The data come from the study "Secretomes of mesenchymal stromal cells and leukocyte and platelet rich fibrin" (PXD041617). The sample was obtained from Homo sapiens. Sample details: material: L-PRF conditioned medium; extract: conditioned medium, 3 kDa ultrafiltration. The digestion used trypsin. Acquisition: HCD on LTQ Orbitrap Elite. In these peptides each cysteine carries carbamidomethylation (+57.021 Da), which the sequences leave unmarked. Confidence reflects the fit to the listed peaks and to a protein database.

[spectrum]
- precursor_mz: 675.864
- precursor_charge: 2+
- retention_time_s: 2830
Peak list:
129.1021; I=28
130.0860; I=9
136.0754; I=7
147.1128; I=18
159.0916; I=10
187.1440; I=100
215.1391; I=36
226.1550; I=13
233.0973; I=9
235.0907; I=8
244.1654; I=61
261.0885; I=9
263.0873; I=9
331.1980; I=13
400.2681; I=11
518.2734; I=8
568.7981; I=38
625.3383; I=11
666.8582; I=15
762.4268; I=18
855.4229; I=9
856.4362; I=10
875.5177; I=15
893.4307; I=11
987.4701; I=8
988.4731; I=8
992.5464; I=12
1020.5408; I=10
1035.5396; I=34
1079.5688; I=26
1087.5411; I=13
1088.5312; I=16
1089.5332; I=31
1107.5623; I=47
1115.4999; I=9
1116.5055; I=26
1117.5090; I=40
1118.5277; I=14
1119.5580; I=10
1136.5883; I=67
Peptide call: TLTCLARGFSPK - 0.99
Mods: only the fixed ones
Chemical formula: C59H99N17O17S
Bonds covered: 8 of 11
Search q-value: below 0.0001
Residues whose order the peaks leave open: A6-F9
Fragment matches: 129.1021 [y1-H2O]; 130.0860 [y1-NH3]; 147.1128 [y1]; 187.1440 [a2]; 215.1391 [b2]; 226.1550 [y2-H2O]; 244.1654 [y2]; 331.1980 [y3]; 518.2734 [y9++]; 568.7981 [y10++]; 625.3383 [y11++]; 666.8582 [precursor-H2O++]; 762.4268 [y7]; 856.4362 [b8-NH3]; 875.5177 [y8]; 1035.5396 [y9]; 1079.5688 [a10]; 1107.5623 [b10]; 1119.5580 [y10-NH3]; 1136.5883 [y10]